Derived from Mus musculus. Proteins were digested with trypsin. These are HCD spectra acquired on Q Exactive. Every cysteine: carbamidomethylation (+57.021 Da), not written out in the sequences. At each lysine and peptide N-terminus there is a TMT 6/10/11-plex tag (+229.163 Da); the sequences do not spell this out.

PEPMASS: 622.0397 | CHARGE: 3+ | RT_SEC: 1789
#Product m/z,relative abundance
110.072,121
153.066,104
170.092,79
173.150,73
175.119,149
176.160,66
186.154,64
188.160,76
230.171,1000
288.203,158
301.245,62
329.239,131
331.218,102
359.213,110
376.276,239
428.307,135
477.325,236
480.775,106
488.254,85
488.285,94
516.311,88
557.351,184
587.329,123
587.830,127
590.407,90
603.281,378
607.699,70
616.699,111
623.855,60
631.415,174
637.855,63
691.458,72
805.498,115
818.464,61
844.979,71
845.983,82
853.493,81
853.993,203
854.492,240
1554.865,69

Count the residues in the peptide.
10 residues long.

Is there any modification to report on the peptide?
Nope.

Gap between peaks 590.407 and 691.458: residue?
Here the gap is 101.051, a match for threonine (T) with its residue mass of 101.048.

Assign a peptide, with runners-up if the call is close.
1) EEDKVNTLTK: 99%

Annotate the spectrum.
[(376.276, "y1"), (477.325, "y2"), (590.407, "y3"), (691.458, "y4"), (805.498, "y5"), (631.415, "y7++"), (359.213, "b1"), (488.254, "b2"), (603.281, "b3"), (480.775, "b4++"), (587.329, "b6++"), (637.855, "b7++"), (331.218, "a1"), (230.171, "whole tag"), (587.830, "b6++ 13C")]

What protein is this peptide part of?
Myosin-2 (Myh2, G3UW82), residues 1020 to 1029 (other genes whose proteins hold it: 5).

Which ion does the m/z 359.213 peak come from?
That's b1 at m/z 359.213, in other words the first residue (E), charge 1+.

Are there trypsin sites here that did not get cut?
1, namely after K4.